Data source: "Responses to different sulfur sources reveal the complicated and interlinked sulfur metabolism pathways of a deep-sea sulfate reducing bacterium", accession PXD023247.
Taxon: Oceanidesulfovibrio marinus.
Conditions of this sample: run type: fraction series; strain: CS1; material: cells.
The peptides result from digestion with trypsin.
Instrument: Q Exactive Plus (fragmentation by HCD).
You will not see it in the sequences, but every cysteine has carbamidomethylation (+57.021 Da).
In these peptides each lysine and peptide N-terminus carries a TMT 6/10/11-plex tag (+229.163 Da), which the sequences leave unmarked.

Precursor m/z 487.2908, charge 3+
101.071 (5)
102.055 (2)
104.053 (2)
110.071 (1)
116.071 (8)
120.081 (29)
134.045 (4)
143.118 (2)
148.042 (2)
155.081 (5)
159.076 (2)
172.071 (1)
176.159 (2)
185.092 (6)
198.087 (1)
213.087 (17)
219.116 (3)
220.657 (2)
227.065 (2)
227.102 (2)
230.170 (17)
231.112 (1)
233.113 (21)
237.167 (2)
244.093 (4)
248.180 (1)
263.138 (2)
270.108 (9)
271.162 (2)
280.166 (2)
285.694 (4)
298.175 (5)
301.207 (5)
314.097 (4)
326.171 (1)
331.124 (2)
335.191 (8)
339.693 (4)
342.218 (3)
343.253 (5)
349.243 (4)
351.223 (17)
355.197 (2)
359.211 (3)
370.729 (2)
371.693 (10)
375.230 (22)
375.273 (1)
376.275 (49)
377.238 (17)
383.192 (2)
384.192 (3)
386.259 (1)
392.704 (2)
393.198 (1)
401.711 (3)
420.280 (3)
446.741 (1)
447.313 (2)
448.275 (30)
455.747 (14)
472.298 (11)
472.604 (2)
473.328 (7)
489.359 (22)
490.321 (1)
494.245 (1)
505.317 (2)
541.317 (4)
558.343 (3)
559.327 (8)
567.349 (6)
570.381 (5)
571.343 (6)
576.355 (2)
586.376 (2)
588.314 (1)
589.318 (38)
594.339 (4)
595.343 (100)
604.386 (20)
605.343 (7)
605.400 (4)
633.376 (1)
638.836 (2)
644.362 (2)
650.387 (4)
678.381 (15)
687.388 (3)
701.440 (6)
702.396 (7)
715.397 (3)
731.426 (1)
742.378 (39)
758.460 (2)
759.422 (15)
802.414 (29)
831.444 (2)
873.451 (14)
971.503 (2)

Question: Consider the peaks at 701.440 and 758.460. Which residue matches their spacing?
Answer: The gap comes to 57.020. The residue that fits is glycine (G), residue mass 57.021.

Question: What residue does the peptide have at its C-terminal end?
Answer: Lysine, K.

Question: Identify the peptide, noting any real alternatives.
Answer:
  FPDLGPDLK | high, 99%

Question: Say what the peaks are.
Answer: imm F 120.081, intact tag 230.170, internal-GPD 270.108, internal-PDL 326.171, y4-H2O++ 342.218, a1+ 349.243, y4++ 351.223, y5-H2O++ 370.729, y1+ 376.275, b1+ 377.238, internal-PDLG 383.192, y2+ 489.359, y3-H2O+ 586.376, b3+ 589.318, y3+ 604.386, y4+ 701.440, b4+ 702.396, a5+ 731.426, y5+ 758.460, b5+ 759.422, b7+ 971.503

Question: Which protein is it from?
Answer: FAD-binding oxidoreductase (E8L03_03070, A0ABX6NBJ7), residues 182 to 190 (shared; other genes: 1).

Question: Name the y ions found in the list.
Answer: y1, y2, y3, y4 and y5.

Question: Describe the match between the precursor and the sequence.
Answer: m/z calculated: 487.2902. Resulting error: +1.2 ppm.

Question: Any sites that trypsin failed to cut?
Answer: None were missed.